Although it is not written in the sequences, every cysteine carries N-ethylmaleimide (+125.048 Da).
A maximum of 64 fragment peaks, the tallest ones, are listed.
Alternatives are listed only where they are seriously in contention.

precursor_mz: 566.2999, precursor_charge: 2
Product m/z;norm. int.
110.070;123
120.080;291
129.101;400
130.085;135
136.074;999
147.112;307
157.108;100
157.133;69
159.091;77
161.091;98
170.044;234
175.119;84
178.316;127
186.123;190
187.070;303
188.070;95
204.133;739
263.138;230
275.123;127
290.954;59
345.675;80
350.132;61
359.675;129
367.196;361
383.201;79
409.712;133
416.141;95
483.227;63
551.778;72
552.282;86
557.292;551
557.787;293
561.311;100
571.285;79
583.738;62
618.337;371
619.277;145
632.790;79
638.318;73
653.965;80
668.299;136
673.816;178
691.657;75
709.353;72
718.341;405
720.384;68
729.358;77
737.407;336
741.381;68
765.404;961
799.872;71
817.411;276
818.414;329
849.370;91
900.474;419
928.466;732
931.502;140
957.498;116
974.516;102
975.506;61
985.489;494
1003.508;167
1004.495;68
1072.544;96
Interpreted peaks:
m/z 147.112: y1 +K
m/z 204.133: y2 +G
m/z 367.196: y3 +Y
m/z 571.285: y5 +GF
m/z 741.381: y7 +GL
m/z 975.506: y9 +FS
m/z 561.311: b5
m/z 618.337: b6 +G
m/z 765.404: b7 +F
m/z 383.201: b7 2+
m/z 928.466: b8 +Y
m/z 985.489: b9 +G
m/z 129.101: y1-H2O
m/z 130.085: y1-NH3
m/z 186.123: y2-H2O
m/z 957.498: y9-H2O
m/z 737.407: a7
m/z 900.474: a8
m/z 557.292: prec-H2O 2+
m/z 557.787: prec-NH3 2+
m/z 120.080: imm(F)
m/z 136.074: imm(Y)
Match: RFSGLGFYGK (99%)
Modified residues: none
Chemical formula: C54H78N14O13
Theoretical neutral mass: 1130.5873 Da
Intensity explained: 61%
Bond coverage: 7 of 9
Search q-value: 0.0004
Neutral mass: 1130.585 Da
Order taken from the database: F2-S3, G4-L5

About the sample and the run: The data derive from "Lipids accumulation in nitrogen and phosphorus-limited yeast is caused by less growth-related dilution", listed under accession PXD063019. Organisms in this study: Yarrowia lipolytica and Rhodotorula toruloides. Digestion enzyme: trypsin. Acquired with HCD fragmentation.